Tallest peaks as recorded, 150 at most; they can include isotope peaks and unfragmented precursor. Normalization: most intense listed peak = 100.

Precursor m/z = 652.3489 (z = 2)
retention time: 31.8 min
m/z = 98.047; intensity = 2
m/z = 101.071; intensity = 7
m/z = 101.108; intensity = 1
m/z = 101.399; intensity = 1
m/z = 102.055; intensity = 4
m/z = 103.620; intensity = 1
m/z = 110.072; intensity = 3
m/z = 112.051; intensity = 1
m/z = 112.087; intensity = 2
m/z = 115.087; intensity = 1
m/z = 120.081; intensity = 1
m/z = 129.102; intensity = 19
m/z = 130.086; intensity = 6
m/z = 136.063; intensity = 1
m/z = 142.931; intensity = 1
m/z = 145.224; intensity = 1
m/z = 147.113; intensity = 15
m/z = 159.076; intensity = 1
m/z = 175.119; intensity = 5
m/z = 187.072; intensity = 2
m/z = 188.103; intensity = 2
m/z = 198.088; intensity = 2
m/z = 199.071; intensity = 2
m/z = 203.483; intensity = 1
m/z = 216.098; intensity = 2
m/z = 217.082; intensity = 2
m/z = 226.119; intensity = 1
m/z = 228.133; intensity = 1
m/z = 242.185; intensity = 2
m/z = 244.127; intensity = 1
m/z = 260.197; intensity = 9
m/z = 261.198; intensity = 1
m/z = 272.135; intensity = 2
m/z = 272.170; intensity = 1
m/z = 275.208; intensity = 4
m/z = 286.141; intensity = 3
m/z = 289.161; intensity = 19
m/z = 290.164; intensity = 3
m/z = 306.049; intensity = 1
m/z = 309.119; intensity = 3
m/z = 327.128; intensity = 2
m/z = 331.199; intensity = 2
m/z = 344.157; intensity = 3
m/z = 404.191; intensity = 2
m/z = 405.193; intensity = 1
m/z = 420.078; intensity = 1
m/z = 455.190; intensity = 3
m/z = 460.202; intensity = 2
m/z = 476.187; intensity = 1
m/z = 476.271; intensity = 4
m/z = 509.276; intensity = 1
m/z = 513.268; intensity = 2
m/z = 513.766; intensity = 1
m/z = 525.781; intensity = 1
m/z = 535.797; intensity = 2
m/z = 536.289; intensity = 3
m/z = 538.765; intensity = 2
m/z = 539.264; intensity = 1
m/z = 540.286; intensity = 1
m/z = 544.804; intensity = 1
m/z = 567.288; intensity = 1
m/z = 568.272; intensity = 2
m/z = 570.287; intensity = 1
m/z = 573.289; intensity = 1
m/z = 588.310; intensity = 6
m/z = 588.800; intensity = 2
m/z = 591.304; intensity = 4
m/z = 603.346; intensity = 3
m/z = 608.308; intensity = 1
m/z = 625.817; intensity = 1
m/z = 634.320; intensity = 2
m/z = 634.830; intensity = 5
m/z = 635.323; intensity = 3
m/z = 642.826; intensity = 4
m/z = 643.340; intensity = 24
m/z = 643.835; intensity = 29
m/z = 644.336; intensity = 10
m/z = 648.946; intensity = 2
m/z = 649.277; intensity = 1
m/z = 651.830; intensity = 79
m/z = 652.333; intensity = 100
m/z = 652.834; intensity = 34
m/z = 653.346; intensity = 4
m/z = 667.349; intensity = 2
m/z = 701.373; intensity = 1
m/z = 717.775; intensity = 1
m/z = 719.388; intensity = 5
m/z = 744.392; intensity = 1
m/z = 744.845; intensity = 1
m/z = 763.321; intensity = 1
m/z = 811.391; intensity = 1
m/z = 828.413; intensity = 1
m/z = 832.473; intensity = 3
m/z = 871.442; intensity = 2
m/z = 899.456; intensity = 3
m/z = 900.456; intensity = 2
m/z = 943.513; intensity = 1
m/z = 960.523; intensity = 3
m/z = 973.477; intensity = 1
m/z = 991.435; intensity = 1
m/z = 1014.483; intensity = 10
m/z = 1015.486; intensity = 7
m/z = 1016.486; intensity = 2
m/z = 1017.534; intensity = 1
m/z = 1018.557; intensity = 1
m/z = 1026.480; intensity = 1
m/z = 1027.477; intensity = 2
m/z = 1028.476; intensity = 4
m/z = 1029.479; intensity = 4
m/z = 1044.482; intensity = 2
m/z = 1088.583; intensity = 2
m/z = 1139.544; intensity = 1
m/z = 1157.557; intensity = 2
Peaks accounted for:
- 101.071: a1
- 101.108: immonium K
- 102.055: immonium E
- 129.102: y1-H2O
- 130.086: y1-NH3
- 147.113: y1
- 188.103: a2
- 198.088: b2-H2O
- 199.071: b2-NH3
- 216.098: b2
- 217.082: internal SE
- 242.185: y2-H2O
- 244.127: internal KD
- 260.197: y2
- 261.198: y2 isotope
- 327.128: b3-NH3
- 344.157: b3
- 455.190: b4-NH3
- 460.202: internal KDSE
- 476.271: y4
- 535.797: y9-H2O++
- 536.289: y9-NH3++
- 544.804: y9++
- 567.288: b5-H2O
- 568.272: b5-NH3
- 570.287: b10-H2O++
- 573.289: y5-H2O
- 588.310: y10++
- 591.304: y5
- 643.340: p-H2O++
- 643.835: p-NH3++
- 644.336: p-NH3++ isotope
- 701.373: y6-H2O
- 719.388: y6
- 811.391: b7-NH3
- 828.413: b7
- 832.473: y7
- 943.513: y8-NH3
- 960.523: y8
- 1026.480: b9-H2O
- 1027.477: b9-NH3
- 1044.482: b9
- 1088.583: y9
- 1139.544: b10-H2O
- 1157.557: b10
Likeliest peptide: QSQQLKDSELK
P(correct): 0.99
PTMs: none
Formula: C54H94N16O21
Calculated mass: 1302.6779 Da
Protein: Centrosomal protein of 85 kDa (CEP85, Q6P2H3)
Protein positions: 495-505
Neutral mass: 1302.683 Da

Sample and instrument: The study covers Homo sapiens and Mus musculus. Proteolytic enzyme: trypsin. The instrument in this experiment was Q Exactive.